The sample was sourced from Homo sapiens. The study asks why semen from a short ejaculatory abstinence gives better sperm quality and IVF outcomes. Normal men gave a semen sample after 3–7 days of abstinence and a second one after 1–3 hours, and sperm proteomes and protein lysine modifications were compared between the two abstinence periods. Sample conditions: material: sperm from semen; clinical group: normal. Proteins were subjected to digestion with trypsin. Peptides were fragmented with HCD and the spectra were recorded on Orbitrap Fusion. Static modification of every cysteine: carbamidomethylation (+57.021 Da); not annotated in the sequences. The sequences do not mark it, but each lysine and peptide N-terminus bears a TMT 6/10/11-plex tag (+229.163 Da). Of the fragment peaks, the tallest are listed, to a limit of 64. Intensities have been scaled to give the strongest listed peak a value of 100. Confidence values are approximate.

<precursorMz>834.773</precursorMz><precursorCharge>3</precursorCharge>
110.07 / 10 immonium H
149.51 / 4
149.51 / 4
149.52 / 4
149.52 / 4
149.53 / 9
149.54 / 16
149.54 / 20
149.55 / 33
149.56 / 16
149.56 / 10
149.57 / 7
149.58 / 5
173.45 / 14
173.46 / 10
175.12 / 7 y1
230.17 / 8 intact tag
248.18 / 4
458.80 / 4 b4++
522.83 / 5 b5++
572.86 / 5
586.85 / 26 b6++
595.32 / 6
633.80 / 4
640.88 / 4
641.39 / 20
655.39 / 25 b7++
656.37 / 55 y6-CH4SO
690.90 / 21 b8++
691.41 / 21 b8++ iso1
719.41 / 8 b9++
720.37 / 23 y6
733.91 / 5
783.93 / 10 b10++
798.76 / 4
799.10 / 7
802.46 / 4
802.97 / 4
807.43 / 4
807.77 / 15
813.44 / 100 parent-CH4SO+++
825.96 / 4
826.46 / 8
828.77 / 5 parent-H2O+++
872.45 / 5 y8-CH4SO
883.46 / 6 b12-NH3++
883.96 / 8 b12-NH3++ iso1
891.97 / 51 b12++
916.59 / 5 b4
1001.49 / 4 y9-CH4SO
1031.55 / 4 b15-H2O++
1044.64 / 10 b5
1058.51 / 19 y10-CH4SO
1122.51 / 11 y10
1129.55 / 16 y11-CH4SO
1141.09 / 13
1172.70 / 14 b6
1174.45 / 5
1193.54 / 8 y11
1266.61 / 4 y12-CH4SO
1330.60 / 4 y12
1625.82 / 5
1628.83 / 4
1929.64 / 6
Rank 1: EKTVQQHAGETDPVTTM(+15.99)R - near certain
PTMs: oxidation on M17 | Theoretical neutral mass: 2501.2950 Da | Share of listed intensity explained: 63% | Taxon: Homo sapiens | Measured neutral mass: 2501.297 Da | Order not shown by the fragments: E1-V4, T11-D12, P13-M17